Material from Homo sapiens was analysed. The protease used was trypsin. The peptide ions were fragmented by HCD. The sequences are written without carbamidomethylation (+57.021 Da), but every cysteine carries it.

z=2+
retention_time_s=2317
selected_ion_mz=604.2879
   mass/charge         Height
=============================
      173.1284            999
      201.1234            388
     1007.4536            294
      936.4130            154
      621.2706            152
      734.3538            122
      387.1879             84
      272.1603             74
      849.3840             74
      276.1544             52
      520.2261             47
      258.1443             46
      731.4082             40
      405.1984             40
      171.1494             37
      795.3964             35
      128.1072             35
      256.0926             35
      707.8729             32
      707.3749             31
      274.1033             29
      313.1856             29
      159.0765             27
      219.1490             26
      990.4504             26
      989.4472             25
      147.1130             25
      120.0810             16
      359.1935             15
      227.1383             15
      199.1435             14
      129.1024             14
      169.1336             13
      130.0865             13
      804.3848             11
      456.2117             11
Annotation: 147.11 -> y1 +K; 276.15 -> y2 +Q[+0.9840]; 405.20 -> y3 +E; 520.23 -> y4 +D; 621.27 -> y5 +T; 734.35 -> y6 +I; 849.38 -> y7 +D; 936.41 -> y8 +S; 1007.45 -> y9 +A; 201.12 -> b2 +SL; 272.16 -> b3 +A; 359.19 -> b4 +S; 129.10 -> y1-H2O; 130.09 -> y1-NH3; 258.14 -> y2-H2O; 387.19 -> y3-H2O; 989.45 -> y9-H2O; 456.21 -> b5-H2O; 173.13 -> a2; 159.08 -> int(AS); 256.09 -> int(ASD-H2O); 274.10 -> int(ASD); 990.45 -> y9-H2O+i
Candidate sequences:
* SLASDITDEQ[+0.9840]K | very high, 99%
Modifications: deamidation on Q10
Molecular formula: C49H82N12O23
Organism: Homo sapiens
Observed mass: 1206.561 Da